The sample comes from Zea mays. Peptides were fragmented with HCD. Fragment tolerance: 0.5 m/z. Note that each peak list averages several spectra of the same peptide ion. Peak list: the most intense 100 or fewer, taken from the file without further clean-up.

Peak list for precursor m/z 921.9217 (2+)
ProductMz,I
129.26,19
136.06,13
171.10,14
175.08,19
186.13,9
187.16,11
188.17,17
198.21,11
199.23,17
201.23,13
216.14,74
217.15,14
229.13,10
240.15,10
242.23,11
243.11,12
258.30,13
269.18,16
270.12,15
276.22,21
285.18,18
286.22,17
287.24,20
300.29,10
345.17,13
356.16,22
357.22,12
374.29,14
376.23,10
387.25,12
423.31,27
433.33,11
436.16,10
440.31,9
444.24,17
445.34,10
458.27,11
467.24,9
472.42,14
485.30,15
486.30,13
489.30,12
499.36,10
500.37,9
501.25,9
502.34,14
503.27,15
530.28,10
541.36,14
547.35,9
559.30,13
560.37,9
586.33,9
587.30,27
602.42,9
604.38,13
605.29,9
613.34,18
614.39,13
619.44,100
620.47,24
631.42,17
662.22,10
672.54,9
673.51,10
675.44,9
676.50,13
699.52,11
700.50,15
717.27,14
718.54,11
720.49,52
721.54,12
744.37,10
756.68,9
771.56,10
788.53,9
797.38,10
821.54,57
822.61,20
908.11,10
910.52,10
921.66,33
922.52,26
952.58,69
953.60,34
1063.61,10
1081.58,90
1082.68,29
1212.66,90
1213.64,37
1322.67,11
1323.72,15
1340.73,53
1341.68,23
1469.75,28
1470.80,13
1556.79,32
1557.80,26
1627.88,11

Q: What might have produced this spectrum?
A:
1. NTASEQMEMTTPVFTR (prob. 99%)

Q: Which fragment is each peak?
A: 175.08 (y1), 276.22 (y2), 423.31 (y3), 619.44 (y5), 720.49 (y6), 821.54 (y7), 952.58 (y8), 1081.58 (y9), 541.36 (y9^2), 1212.66 (y10), 1340.73 (y11), 1469.75 (y12), 1556.79 (y13), 1627.88 (y14), 216.14 (b2), 287.24 (b3), 374.29 (b4), 503.27 (b5), 631.42 (b6), 602.42 (y5-NH3), 1063.61 (y9-H2O), 1322.67 (y11-H2O), 1323.72 (y11-NH3), 198.21 (b2-H2O), 199.23 (b2-NH3), 269.18 (b3-H2O), 356.16 (b4-H2O), 485.30 (b5-H2O), 613.34 (b6-H2O), 744.37 (b7-H2O), 188.17 (a2), 620.47 (y5 isotope), 721.54 (y6 isotope), 822.61 (y7 isotope), 953.60 (y8 isotope), 1082.68 (y9 isotope), 1213.64 (y10 isotope), 1341.68 (y11 isotope), 1470.80 (y12 isotope), 1557.80 (y13 isotope)

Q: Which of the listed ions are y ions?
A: y1, y2, y3, y5, y6, y7, y8, y9, y10, y11, y12, y13 and y14.

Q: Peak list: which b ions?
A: b2, b3, b4, b5 and b6.

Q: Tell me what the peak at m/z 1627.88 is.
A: You are looking at y14 at m/z 1627.88, which corresponds to the last 14 residues (ASEQMEMTTPVFTR), charge 1+.